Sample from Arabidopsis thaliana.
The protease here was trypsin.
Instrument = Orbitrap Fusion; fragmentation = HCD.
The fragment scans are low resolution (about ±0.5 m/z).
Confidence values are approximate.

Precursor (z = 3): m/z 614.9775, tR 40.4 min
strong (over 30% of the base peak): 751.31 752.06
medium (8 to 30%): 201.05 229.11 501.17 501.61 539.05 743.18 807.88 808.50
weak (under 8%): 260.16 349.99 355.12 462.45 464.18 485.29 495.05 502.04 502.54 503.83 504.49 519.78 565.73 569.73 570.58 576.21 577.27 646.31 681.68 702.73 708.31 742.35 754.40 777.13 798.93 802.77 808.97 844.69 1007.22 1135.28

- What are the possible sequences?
  * DLIPLRKPSDEDDSSR [very high]

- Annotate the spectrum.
  751.31 y13^2+
501.17 y13^3+
229.11 b2
201.05 a2
807.88 y14^2+
539.05 y14^3+
743.18 y13-NH3^2+
742.35 y13-H2O^2+
1007.22 y9
646.31 y11^2+
464.18 y4
798.93 y14-H2O^2+
702.73 y12^2+
504.49 y9^2+

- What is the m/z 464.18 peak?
  m/z 464.18 is assigned as y4, that is, the last 4 residues (DSSR), charge 1+.

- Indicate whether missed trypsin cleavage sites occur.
  1 missed: after R6.